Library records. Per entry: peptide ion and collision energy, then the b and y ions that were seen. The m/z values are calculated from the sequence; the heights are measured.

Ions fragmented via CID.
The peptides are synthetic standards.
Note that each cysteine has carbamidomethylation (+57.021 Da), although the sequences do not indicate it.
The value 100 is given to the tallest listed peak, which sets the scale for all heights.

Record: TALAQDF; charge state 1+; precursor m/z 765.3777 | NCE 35
281.113, 1 = y2
286.176, 10 = b3
357.213, 12 = b4
409.172, 19 = y3
480.209, 16 = y4
485.272, 28 = b5
593.293, 26 = y5
600.299, 100 = b6
664.330, 1 = y6

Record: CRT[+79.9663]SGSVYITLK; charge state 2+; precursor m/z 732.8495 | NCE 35
260.197, 32 = y2
317.139, 33 = b2
361.245, 100 = y3
365.123, 18 = b6^2+
368.734, 6 = y6^2+
412.250, 5 = y7^2+
414.657, 8 = b7^2+
474.329, 55 = y4
484.277, 6 = y9^2+
496.189, 13 = b8^2+
498.153, 42 = b3
552.731, 13 = b9^2+
574.784, 12 = y10^2+
585.185, 67 = b4
603.255, 18 = b10^2+
637.392, 73 = y5
642.207, 56 = b5
652.834, 35 = y11^2+
659.797, 25 = b11^2+
823.492, 24 = y7
828.307, 18 = b7
880.514, 33 = y8
967.546, 92 = y9
991.370, 29 = b8
1104.454, 50 = b9
1148.560, 9 = y10
1205.502, 16 = b10
1318.586, 13 = b11

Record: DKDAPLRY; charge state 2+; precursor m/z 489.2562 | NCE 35
182.081, 8 = y1
244.129, 14 = b2
338.182, 4 = y2
359.156, 24 = b3
367.695, 15 = y6^2+
398.719, 23 = b7^2+
430.193, 19 = b4
431.743, 63 = y7^2+
451.266, 3 = y3
548.319, 63 = y4
619.356, 59 = y5
734.383, 100 = y6
796.431, 9 = b7

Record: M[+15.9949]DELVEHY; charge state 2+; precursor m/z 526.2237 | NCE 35
182.081, 39 = y1
263.070, 55 = b2
274.129, 3 = y4^2+
319.140, 32 = y2
392.112, 61 = b3
395.193, 5 = y6^2+
435.687, 89 = b7^2+
448.183, 76 = y3
452.706, 5 = y7^2+
505.196, 63 = b4
547.251, 100 = y4
604.265, 24 = b5
660.335, 87 = y5
733.307, 10 = b6
789.378, 48 = y6
870.366, 42 = b7
904.405, 15 = y7

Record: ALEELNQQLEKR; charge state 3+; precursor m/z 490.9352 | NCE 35
185.128, 7 = b2
314.171, 1 = b3
458.254, 5 = y7^2+
514.796, 4 = y8^2+
579.317, 9 = y9^2+
643.839, 100 = y10^2+
700.381, 2 = y11^2+

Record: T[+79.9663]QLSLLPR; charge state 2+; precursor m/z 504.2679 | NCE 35
175.119, 5 = y1
272.172, 100 = y2
293.190, 2 = y5^2+
310.080, 15 = b2
349.732, 4 = y6^2+
385.256, 91 = y3
413.761, 4 = y7^2+
423.164, 42 = b3
498.340, 28 = y4
585.372, 69 = y5
623.280, 21 = b5
698.456, 43 = y6
736.364, 34 = b6
826.515, 4 = y7
833.417, 1 = b7

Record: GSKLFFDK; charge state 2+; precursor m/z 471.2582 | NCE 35
145.061, 1 = b2
147.113, 11 = y1
262.140, 14 = y2
273.156, 8 = b3
340.692, 1 = b6^2+
386.240, 32 = b4
398.205, 1 = b7^2+
399.231, 55 = y6^2+
409.208, 26 = y3
442.747, 14 = y7^2+
533.308, 13 = b5
556.277, 80 = y4
669.361, 100 = y5
680.377, 10 = b6
795.404, 30 = b7
797.456, 11 = y6

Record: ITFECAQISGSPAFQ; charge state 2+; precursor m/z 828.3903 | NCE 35
294.145, 5 = y2
462.235, 32 = y4
491.250, 3 = b4
549.267, 7 = y5
606.288, 13 = y6
651.281, 4 = b5
693.320, 99 = y7
722.318, 8 = b6
806.404, 25 = y8
850.376, 19 = b7
934.463, 11 = y9
963.460, 100 = b8
1005.500, 5 = y10
1050.492, 16 = b9
1107.514, 4 = b10
1165.531, 6 = y11
1194.546, 31 = b11
1294.573, 2 = y12
1362.636, 7 = b13
1509.704, 11 = b14

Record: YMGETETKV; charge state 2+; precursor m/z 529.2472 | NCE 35
246.181, 2 = y2
295.111, 20 = b2
347.229, 6 = y3
352.133, 3 = b3
447.715, 3 = y8^2+
470.708, 17 = b8^2+
476.271, 6 = y4
481.175, 7 = b4
577.319, 9 = y5
582.223, 2 = b5
706.362, 2 = y6
711.265, 4 = b6
763.383, 100 = y7
812.313, 6 = b7
894.424, 5 = y8
940.408, 7 = b8

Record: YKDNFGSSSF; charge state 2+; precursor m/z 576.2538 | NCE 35
166.086, 21 = y1
253.118, 55 = y2
292.166, 46 = b2
340.150, 27 = y3
363.166, 1 = b6^2+
407.193, 12 = b3
427.182, 17 = y4
450.198, 4 = b8^2+
484.204, 96 = y5
493.714, 31 = b9^2+
494.722, 13 = y9^2+
521.235, 36 = b4
631.272, 48 = y6
668.304, 100 = b5
725.325, 42 = b6
745.315, 9 = y7
812.357, 64 = b7
860.342, 59 = y8
899.389, 57 = b8
986.421, 96 = b9
988.437, 15 = y9

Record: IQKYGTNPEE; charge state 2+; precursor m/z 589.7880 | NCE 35
242.150, 27 = b2
277.103, 2 = y2
370.245, 6 = b3
374.156, 48 = y3
451.740, 3 = b8^2+
469.217, 2 = y8^2+
488.199, 13 = y4
516.261, 58 = b9^2+
533.308, 43 = b4
646.268, 9 = y6
691.377, 10 = b6
805.420, 43 = b7
809.331, 41 = y7
902.473, 4 = b8
937.426, 100 = y8
1031.516, 6 = b9
1065.485, 6 = y9

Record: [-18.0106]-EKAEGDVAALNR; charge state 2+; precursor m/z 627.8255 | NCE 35
240.134, 19 = b2
289.162, 16 = y2
311.171, 17 = b3
322.198, 2 = y6^2+
356.169, 2 = b7^2+
379.711, 2 = y7^2+
391.688, 2 = b8^2+
402.246, 34 = y3
408.222, 4 = y8^2+
427.206, 2 = b9^2+
440.214, 21 = b4
472.743, 5 = y9^2+
473.283, 63 = y4
483.748, 3 = b10^2+
497.235, 10 = b5
508.262, 5 = y10^2+
540.770, 2 = b11^2+
544.320, 100 = y5
572.309, 8 = y11^2+
612.262, 37 = b6
643.389, 85 = y6
711.331, 24 = b7
758.416, 24 = y7
782.368, 13 = b8
815.437, 93 = y8
853.405, 10 = b9
944.480, 31 = y9
966.489, 8 = b10
1015.517, 32 = y10
1080.532, 5 = b11